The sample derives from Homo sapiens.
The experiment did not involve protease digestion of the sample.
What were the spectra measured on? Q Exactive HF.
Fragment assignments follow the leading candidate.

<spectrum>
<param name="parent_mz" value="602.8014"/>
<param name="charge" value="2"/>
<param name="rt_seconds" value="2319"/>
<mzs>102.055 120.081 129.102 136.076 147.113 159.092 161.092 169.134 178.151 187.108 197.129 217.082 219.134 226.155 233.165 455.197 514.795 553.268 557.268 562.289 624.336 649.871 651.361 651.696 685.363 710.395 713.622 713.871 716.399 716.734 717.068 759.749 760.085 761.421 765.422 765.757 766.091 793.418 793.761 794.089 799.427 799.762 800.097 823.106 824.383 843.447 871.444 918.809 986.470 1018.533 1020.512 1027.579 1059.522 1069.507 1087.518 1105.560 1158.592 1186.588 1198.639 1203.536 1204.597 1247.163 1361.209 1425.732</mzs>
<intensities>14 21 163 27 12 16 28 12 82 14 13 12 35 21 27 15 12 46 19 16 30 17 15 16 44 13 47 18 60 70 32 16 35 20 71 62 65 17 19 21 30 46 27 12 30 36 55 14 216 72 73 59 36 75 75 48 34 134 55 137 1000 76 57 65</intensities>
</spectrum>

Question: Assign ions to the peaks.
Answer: y2 219.13, y8 1018.53, b5 557.27, b6 685.36, b7 871.44, b8 986.47, b9 1087.52, b9-H2O 1069.51, a7 843.45, a9 1059.52, p 1204.60, immonium E 102.06, immonium W 159.09

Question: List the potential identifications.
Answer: GEVRDKWDTV [0.99]

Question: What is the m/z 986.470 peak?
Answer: Ion b8 is the peak at m/z 986.470: the first 8 residues (GEVRDKWD), charge 1+.

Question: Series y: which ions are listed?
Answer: y2 and y8.

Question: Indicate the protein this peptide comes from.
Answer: Microtubule-actin cross-linking factor 1, isoforms 6/7 (MACF1, O94854), residues 2763 to 2772.